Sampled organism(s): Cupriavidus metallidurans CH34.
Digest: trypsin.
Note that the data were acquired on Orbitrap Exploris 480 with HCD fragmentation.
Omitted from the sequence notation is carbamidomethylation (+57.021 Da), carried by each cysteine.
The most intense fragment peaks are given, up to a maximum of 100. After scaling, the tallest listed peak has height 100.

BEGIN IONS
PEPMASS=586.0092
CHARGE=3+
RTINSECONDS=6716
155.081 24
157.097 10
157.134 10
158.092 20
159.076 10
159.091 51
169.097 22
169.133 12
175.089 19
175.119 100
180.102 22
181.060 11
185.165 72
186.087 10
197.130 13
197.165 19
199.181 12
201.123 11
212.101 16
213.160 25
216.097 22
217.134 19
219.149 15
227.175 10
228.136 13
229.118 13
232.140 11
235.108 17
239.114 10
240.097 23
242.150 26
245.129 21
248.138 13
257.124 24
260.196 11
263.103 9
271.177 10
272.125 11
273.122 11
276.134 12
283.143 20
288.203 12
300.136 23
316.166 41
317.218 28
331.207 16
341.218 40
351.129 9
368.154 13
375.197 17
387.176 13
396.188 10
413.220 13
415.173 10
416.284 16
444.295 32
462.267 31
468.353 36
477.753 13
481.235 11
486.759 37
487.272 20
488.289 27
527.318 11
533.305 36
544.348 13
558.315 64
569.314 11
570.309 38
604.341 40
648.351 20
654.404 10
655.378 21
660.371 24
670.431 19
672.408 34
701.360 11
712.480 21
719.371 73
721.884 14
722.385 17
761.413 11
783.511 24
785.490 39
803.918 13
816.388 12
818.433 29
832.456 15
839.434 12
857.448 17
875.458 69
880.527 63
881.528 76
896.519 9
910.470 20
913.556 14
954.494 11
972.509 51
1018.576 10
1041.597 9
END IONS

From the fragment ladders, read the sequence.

In neutral form, the 3+ precursor at m/z 586.0092 has a mass of 1755.006 Da.

y series from the C-terminal end, starting value H2O + H+ (19.018):
y2 260.196: +241.178 = maybe K + L/I; order not shown
y3 317.218: +57.022 = G
y4 416.284: +99.066 = V
y5 544.348: +128.064 = Q
y6 672.408: +128.060 = Q
y7 785.490: +113.082 = L/I
y8 913.556: +128.066 = Q
y9 1041.597: +128.041 = Q
Final y -> MH+: 714.42 = an open gap

b ladder, starting at 1.007 for a proton, read from the N-terminus:
b2 213.160: +212.153 = maybe L/I + V; order not shown
b3 341.218: +128.058 = Q
b4 488.289: +147.071 = F

Joining the ladders at b 488.289 and y 1041.597: 227.13 = maybe A + R, or L/I + N, or Q + V; order not shown

Partial sequence: <gap 212.153>QF<gap 227.13>QQLQQVG<gap 241.178>. L stands for leucine or isoleucine, which have the same mass.

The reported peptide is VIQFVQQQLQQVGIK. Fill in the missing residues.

212.153 = VI (calculated 212.152)
227.13 = VQ (calculated 227.127)
241.178 = IK (calculated 241.179)
The peptide's calculated mass is 1755.004 Da.

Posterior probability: 99%
Peak labels:
m/z 185.165: a2
m/z 213.160: b2
m/z 260.196: y2
m/z 317.218: y3
m/z 341.218: b3
m/z 416.284: y4
m/z 488.289: b4
m/z 527.318: y5-NH3
m/z 544.348: y5
m/z 655.378: y6-NH3
m/z 672.408: y6
m/z 785.490: y7
m/z 896.519: y8-NH3
m/z 913.556: y8
m/z 954.494: b8-NH3
m/z 1041.597: y9